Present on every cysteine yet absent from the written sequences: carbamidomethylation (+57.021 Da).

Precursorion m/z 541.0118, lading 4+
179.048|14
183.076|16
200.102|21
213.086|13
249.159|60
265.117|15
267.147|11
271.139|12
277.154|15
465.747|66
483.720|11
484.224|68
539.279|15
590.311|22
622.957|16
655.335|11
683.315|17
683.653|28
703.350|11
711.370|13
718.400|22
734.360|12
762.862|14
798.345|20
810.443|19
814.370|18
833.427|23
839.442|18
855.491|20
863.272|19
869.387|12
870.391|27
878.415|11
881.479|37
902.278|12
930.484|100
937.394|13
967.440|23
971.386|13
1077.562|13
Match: LYEKDCQFFPDKVQSEK
Estimated probability: 0.99
Modified residues: only the fixed ones | Monoisotopic mass: 2160.0198 Da | Precursor mass error: -0.8 ppm | Explained intensity: 49% | Backbone bonds with an ion: 10 of 16 | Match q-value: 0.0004
Identified fragments: [(213.086, "internal PD"), (249.159, "a2"), (277.154, "b2"), (465.747, "y8++"), (539.279, "y9++"), (590.311, "y5"), (655.335, "internal PDKVQS"), (683.315, "y16+++"), (683.653, "y16+++ 13C"), (718.400, "y6"), (814.370, "y13++"), (833.427, "y7"), (878.415, "y14++"), (930.484, "y8"), (937.394, "b7"), (1077.562, "y9")]

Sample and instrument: Conditions of this sample: strain: C57BL/6J; material: feces; treatment: 20% casein protein diet. Protein cleavage by trypsin. For these measurements the instrument was Q Exactive HF and fragmentation was done by HCD.